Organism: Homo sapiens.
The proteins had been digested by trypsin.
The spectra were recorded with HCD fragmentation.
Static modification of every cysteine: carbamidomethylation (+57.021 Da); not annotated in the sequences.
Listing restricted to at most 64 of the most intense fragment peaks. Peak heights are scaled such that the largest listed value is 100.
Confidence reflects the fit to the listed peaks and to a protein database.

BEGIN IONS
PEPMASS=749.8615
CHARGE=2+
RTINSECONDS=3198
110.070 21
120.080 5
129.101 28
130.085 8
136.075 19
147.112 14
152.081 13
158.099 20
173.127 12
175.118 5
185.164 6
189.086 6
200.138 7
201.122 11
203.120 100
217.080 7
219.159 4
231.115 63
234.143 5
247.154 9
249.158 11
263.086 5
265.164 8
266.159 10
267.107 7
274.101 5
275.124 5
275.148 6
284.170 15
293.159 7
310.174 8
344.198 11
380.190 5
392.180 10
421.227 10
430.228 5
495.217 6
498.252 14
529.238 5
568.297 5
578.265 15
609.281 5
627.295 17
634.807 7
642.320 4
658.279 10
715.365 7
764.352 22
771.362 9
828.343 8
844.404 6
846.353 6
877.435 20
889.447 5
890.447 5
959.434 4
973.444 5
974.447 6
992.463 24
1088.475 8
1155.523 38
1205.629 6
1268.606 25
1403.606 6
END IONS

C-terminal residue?
It is lysine (K).

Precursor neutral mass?
The expression (m/z − 1.00728) × 2 evaluates to 1497.708 Da.

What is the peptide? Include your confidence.
MVIYDLHESTYK [99%]

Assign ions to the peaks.
| m/z | ion |
|---|---|
| 110.070 | Imm-H |
| 129.101 | y1-H2O |
| 130.085 | y1-NH3 |
| 136.075 | Imm-Y |
| 147.112 | y1 |
| 189.086 | int. ST |
| 203.120 | a2 |
| 217.080 | int. ES |
| 231.115 | b2 |
| 267.107 | int. HE |
| 310.174 | y2 |
| 344.198 | b3 |
| 380.190 | int. LHE |
| 392.180 | int. IYD |
| 495.217 | int. DLHE |
| 498.252 | y4 |
| 529.238 | int. YDLH |
| 578.265 | y9^2 |
| 609.281 | y5-H2O |
| 627.295 | y5 |
| 634.807 | y10^2 |
| 764.352 | y6 |
| 877.435 | y7 |
| 974.447 | y8-H2O |
| 992.463 | y8 |
| 1155.523 | y9 |
| 1268.606 | y10 |

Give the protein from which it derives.
Very large A-kinase anchor protein (CRYBG3, Q68DQ2), residues 2297 to 2308.

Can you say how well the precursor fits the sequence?
That is an error of -5.9 ppm, since the calculated m/z is 749.8660.